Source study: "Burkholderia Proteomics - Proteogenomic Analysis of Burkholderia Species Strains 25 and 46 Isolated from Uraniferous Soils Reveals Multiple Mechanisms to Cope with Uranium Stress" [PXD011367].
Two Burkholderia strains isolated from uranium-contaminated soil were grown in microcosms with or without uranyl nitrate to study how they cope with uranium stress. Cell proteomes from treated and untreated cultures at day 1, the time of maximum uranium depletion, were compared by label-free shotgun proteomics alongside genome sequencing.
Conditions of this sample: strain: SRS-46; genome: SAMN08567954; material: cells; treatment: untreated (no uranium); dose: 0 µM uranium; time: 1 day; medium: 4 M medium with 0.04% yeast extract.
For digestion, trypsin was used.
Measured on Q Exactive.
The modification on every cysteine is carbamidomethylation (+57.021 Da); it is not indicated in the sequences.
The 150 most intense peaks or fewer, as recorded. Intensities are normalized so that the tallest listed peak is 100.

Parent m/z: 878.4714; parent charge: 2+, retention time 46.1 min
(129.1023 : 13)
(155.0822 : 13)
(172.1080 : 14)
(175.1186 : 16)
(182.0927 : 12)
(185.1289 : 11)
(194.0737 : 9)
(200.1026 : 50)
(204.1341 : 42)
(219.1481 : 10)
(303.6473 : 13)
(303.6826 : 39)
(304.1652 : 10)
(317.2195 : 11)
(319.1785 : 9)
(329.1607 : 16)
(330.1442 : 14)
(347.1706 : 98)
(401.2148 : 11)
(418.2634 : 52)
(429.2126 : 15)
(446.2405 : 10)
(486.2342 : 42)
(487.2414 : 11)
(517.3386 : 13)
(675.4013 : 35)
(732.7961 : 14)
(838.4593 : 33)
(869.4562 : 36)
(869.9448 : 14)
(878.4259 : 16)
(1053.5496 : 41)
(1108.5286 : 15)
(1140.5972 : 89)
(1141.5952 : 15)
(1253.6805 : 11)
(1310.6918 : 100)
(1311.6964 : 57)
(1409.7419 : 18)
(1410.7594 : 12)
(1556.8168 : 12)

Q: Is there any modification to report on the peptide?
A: None.

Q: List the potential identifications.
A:
1) QAFVGLSSQYGTVTLGK (99%)

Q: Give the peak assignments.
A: y13+ = 1310.6918, b3+ = 347.1706, y11+ = 1140.5972, y13+ 13C = 1311.6964, y4+ = 418.2634, b2+ = 200.1026, b5-NH3+ = 486.2342, y2+ = 204.1341, y10+ = 1053.5496, precursor-H2O++ = 869.4562, y7+ = 675.4013, y8+ = 838.4593, y14+ = 1409.7419, b3-H2O+ = 329.1607, y11+ 13C = 1141.5952, b4-NH3+ = 429.2126, a2+ = 172.1080, precursor-NH3++ = 869.9448, b3-NH3+ = 330.1442, y5+ = 517.3386, y1-H2O+ = 129.1023, y15+ = 1556.8168, b2-H2O+ = 182.0927, y12+ = 1253.6805, y3+ = 317.2195, b5-NH3+ 13C = 487.2414, b4+ = 446.2405, internal-FVG = 304.1652, a3+ = 319.1785